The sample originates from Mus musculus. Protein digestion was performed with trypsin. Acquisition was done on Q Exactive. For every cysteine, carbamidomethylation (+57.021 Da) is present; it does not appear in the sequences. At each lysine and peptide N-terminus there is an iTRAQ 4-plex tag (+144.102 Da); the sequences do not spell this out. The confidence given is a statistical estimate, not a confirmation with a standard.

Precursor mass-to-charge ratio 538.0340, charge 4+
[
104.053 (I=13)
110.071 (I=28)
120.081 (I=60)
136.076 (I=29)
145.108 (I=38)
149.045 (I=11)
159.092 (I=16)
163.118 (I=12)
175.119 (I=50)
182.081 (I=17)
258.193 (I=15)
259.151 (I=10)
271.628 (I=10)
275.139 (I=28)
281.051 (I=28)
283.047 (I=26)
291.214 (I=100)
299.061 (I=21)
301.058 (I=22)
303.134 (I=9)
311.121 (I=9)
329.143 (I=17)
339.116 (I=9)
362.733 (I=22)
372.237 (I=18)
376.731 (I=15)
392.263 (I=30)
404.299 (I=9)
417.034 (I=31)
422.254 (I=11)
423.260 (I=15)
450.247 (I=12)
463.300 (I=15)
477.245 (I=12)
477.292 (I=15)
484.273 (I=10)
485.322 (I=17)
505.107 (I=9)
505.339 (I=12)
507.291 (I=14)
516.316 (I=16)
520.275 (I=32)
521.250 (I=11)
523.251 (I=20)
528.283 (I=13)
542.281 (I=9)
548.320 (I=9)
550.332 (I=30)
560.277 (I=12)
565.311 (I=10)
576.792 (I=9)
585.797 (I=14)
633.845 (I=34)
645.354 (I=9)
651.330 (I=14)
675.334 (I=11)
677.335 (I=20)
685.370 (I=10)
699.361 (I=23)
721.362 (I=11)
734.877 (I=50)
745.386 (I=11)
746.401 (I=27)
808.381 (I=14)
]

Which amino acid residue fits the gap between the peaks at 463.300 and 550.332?
Spacing 87.032 -> serine (S), residue mass 87.032.

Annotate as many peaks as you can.
291.214 [y1+], 392.263 [y2+], 463.300 [y3+], 550.332 [y4+], 258.193 [b1+], 372.237 [b2+], 485.322 [b3+], 542.281 [b8++], 585.797 [b9++], 699.361 [b11++], 734.877 [b12++], 576.792 [b9-H2O++], 104.053 [M immonium], 110.071 [H immonium], 145.108 [intact tag]

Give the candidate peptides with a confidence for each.
1. INIMCIGHSLNAMSATK	99%

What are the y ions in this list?
y1, y2, y3 and y4.

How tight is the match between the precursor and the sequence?
The calculated m/z is 538.0347, so the error is -1.3 ppm.

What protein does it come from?
1700074P13Rik protein (Prss59, Q9D9G7), residues 186 to 202.

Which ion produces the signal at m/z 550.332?
m/z 550.332 is due to y4+, that is, the last 4 residues (SATK), charge 1+.